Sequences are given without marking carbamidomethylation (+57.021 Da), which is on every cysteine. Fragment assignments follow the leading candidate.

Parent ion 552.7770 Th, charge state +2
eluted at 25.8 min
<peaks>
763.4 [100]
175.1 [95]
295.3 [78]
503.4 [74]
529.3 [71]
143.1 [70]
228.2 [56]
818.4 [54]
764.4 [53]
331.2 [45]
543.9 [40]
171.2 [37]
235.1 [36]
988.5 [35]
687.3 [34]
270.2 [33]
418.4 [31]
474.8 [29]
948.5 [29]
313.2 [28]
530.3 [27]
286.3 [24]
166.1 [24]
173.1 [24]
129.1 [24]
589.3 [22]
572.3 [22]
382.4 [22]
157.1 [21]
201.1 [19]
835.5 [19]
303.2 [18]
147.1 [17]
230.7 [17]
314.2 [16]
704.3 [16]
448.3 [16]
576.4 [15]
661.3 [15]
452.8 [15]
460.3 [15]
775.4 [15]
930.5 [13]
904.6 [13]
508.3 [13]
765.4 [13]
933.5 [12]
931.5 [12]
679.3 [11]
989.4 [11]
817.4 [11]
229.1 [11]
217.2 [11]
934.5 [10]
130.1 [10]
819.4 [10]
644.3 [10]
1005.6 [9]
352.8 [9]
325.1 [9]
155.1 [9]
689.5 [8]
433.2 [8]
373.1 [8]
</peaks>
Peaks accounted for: 129.1 a2, 157.1 b2, 175.1 y1, 270.2 b3, 295.3 y4²⁺, 313.2 y2-H2O, 331.2 y2, 352.8 y5²⁺, 418.4 y6²⁺, 460.3 y3, 474.8 y7²⁺, 503.4 y8²⁺, 543.9 precursor-H2O²⁺, 572.3 y4-NH3, 589.3 y4, 704.3 y5, 817.4 y6-H2O, 835.5 y6, 930.5 b8, 948.5 y7, 1005.6 y8
Sequence: VGIMDEERR (confidence 99%)
PTMs: none | Monoisotopic mass: 1103.5393 Da | Precursor error: +0.1 ppm | Matched intensity: 40% | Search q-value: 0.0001 | Protein: Malate synthase G (glcB, I7FMS9) | Residues: 432-440 | Species: Mycolicibacterium smegmatis | Measured neutral mass: 1103.539 Da

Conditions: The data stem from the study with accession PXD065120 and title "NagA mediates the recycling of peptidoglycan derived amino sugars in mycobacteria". Material from Mycolicibacterium smegmatis was analysed. The sample: material: whole cells; medium: Middlebrook 7H9; time: mid-exponential phase (OD600 0.8); genotype: wild type. Enzyme: trypsin. The instrument used was Orbitrap Fusion. Fragments were measured at unit resolution, so match them within 0.5 m/z.